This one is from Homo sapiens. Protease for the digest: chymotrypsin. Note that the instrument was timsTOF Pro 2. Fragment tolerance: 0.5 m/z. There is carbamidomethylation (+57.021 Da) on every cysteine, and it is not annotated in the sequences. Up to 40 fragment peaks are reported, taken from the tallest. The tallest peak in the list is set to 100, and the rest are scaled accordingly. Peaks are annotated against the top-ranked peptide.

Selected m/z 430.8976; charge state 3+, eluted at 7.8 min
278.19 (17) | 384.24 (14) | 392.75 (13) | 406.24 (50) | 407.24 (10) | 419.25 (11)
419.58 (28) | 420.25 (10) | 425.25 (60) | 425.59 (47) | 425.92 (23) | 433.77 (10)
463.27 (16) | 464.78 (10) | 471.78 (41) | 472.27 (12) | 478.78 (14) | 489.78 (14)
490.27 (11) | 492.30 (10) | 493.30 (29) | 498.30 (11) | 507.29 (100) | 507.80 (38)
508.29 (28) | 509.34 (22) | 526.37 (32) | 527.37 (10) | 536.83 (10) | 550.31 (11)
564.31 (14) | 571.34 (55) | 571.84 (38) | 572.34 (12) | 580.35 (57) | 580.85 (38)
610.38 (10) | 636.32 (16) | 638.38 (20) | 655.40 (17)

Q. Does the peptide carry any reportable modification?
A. No modification to report.

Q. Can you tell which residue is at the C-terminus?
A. Methionine (M)

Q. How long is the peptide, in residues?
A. It contains 11 residues.

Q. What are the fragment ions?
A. 278.19 y2 | 392.75 b6^2 | 406.24 y4 | 407.24 y4 isotope | 425.25 parent-H2O^3 | 471.78 b8^2 | 507.29 y5 or b9^2 | 526.37 b4 | 527.37 b4 isotope | 571.34 b10^2 | 636.32 y6 | 655.40 b5

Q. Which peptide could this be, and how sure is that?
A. {"KRLQEETGAKM": 0.99}

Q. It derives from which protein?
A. KH domain-containing, RNA-binding, signal transduction-associated protein 2 (KHDRBS2, Q5VWX1), residues 89 to 99.